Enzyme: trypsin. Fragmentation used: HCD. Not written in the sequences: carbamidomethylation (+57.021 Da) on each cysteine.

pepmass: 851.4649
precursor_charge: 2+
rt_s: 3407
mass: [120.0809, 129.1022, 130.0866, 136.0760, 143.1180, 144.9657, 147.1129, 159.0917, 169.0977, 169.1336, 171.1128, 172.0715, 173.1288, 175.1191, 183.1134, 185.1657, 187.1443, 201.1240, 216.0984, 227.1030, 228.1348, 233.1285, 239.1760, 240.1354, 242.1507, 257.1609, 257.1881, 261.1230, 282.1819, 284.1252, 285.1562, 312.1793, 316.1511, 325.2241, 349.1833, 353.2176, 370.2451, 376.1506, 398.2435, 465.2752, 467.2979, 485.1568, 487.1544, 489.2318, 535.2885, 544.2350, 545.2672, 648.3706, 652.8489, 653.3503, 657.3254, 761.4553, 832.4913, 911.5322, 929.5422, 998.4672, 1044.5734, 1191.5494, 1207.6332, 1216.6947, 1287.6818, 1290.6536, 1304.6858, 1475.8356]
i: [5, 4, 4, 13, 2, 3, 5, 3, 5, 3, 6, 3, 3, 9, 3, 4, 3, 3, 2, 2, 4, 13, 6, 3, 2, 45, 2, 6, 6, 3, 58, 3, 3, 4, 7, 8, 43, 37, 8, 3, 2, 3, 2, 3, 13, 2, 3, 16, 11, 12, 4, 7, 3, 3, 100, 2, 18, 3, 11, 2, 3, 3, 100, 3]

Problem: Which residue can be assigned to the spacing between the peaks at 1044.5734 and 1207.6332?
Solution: The residue mass of tyrosine (Y) is 163.0633, which matches the gap of 163.0598.

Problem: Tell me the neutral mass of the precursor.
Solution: In daltons, 1700.915, from (m/z − 1.00728) × 2.

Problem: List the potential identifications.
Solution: {"IGGGLPYDPAIISVSSR": 0.99}

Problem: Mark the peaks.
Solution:
ion	m/z
immonium Y	136.0760
a2	143.1180
internal-PA	169.0977
b2	171.1128
internal-GGG	172.0715
internal-IS-CO	173.1288
y1	175.1191
internal-IS-H2O	183.1134
internal-IS	201.1240
b3	228.1348
internal-PY-CO	233.1285
a4	257.1609
internal-PY	261.1230
internal-PAI	282.1819
internal-DPA	284.1252
b4	285.1562
y3	349.1833
a5	370.2451
internal-PYD	376.1506
b5	398.2435
y9^2	465.2752
internal-LPYD	489.2318
y5	535.2885
y6	648.3706
y12^2	652.8489
y12^2+i	653.3503
internal-PYDPAI	657.3254
y7	761.4553
y8	832.4913
y9-H2O	911.5322
y9	929.5422
y10	1044.5734
y11	1207.6332
y12	1304.6858